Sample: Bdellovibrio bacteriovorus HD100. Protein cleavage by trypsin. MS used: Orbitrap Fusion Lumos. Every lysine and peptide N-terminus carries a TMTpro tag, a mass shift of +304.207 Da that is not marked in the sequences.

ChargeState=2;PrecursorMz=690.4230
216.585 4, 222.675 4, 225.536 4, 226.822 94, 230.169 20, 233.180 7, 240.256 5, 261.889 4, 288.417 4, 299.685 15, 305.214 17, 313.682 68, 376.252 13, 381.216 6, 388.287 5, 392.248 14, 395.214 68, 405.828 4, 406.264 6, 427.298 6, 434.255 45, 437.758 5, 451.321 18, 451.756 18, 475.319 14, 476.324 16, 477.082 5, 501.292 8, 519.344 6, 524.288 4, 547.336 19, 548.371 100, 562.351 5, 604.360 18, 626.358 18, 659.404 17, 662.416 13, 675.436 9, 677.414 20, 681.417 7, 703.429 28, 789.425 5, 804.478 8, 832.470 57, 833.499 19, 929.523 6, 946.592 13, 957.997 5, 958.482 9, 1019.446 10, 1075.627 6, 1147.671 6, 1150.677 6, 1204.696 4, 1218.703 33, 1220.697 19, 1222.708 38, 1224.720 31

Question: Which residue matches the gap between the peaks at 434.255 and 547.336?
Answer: The residue mass of leucine or isoleucine (L/I) is 113.084, which matches the gap of 113.081.

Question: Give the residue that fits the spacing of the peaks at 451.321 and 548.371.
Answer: Measured gap 97.050 versus residue mass 97.053: a match to proline (P).

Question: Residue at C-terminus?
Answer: It is lysine (K).

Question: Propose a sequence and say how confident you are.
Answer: EIGVEPK
P(correct): 0.99
Also possible: none found

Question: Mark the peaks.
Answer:
ion	m/z
y2	548.37
b5	832.47
b1	434.26
b4	703.43
y3	677.41
y5	833.50
b2	547.34
b3	604.36
y1	451.32
y3-H2O	659.40
whole tag	305.21
y6	946.59
a4	675.44
a5	804.48
prec-H2O^2	681.42
a2	519.34
b6	929.52
a1	406.26